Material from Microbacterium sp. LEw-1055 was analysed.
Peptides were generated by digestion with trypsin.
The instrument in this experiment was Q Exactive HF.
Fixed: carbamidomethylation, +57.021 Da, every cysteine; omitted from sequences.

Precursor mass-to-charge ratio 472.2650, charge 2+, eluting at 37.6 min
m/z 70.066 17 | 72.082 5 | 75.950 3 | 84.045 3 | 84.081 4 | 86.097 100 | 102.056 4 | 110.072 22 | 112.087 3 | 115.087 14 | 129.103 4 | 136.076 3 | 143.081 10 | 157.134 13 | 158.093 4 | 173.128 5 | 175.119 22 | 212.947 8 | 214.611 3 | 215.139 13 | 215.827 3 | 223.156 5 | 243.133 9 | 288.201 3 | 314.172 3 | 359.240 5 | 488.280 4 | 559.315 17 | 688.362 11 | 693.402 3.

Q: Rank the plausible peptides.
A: AALEAEIAR (confident, 99%)

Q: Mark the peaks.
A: y1 = 175.119, y3 = 359.240, y4 = 488.280, y5 = 559.315, y6 = 688.362, b2 = 143.081, y1-NH3 = 158.093, a2 = 115.087, int(LE-CO) = 215.139, int(LE) = 243.133, int(ALE) = 314.172, imm(E-H2O) = 84.045, imm(L/I) = 86.097, imm(E) = 102.056, imm(R-NH3) = 112.087

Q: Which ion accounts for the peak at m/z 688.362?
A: Assignment for m/z 688.362: y6, i.e. the last 6 residues (EAEIAR), charge 1+.